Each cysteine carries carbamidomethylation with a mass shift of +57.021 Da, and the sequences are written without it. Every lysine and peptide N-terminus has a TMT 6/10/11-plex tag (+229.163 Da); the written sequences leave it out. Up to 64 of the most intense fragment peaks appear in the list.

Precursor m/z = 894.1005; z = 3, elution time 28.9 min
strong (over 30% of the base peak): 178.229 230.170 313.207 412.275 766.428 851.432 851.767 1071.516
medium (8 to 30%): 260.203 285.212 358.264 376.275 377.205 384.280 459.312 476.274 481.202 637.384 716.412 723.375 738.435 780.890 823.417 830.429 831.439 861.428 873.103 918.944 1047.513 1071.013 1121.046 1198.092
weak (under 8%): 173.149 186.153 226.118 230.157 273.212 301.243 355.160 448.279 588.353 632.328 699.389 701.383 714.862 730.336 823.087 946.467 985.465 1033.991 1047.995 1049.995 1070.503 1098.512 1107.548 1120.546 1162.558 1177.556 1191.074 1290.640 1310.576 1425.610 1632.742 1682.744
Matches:
- M[+15.9949]VPQEPEDRLETDDQEM[+15.9949]K [high]
Mods: oxidation on M1 and oxidation on M17
Calculated mass: 2679.2773 Da
Share of listed intensity explained: 39%
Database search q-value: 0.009
Source protein: Calcium/calmodulin-dependent protein kinase type IV (Camk4, P13234)
Taxon: Rattus norvegicus
Order not fixed by the main ion series: P3-Q4, P6-M17
Fragment assignments: 376.275 y1 +K | 377.205 b1 +M[+15.9949] | 476.274 b2 +V | 701.383 b4 +PQ | 830.429 b5 +E | 358.264 y1-H2O | 459.312 y2-CH4SO | 588.353 y3-CH4SO | 716.412 y4-CH4SO | 831.439 y5-CH4SO | 946.467 y6-CH4SO | 1047.513 y7-CH4SO | 412.275 b2-CH4SO | 637.384 b4-CH4SO | 766.428 b5-CH4SO | 1107.548 b8-CH4SO | 448.279 a2 | 230.170 whole tag

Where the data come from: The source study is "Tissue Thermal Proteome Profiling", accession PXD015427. Organism: Rattus norvegicus. Enzyme used for proteolysis: trypsin. Which instrument and fragmentation? Q Exactive and HCD.